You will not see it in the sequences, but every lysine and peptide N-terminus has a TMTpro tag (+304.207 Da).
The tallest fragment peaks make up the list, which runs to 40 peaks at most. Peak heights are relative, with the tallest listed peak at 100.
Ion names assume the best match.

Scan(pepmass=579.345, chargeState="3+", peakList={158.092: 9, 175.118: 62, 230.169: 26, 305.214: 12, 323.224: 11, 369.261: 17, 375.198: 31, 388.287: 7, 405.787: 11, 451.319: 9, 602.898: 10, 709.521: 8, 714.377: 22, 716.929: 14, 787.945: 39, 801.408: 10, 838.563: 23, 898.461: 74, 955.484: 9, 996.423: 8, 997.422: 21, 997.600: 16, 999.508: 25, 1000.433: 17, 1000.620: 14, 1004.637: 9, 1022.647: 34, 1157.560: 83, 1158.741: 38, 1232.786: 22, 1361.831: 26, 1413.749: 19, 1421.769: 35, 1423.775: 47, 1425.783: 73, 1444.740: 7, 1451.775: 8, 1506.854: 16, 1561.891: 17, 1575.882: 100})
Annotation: 175.118 y1 +R | 375.198 y3 +AE | 714.377 y6 +PIE | 801.408 y7 +S | 898.461 y8 +P | 999.508 y9 +T | 369.261 b1²⁺ +K | 838.563 b2 +T | 1022.647 b4 +PS | 1232.786 b6 +PI | 1361.831 b7 +E | 716.929 b8²⁺ +A | 158.092 y1-NH3 | 1004.637 b4-H2O | 709.521 a1 | 305.214 cleaved tag
Leading candidate: KTPSPIEAER
Match probability: 99%
Modified residues: only the fixed ones | Explained intensity: 38% | Bond coverage: 8 of 9 | Protein's organism: Mus musculus | Precursor neutral mass: 1735.013 Da | Order not shown by the fragments: P5-I6

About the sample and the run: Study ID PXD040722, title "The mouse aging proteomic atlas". Derived from Mus musculus. Conditions of this sample: strain: C57BL/6J; genotype: wild type; mixed in run: ages 6, 15, 24 and 30 months. Enzyme: trypsin. Mass spectrometer: Orbitrap Fusion Lumos.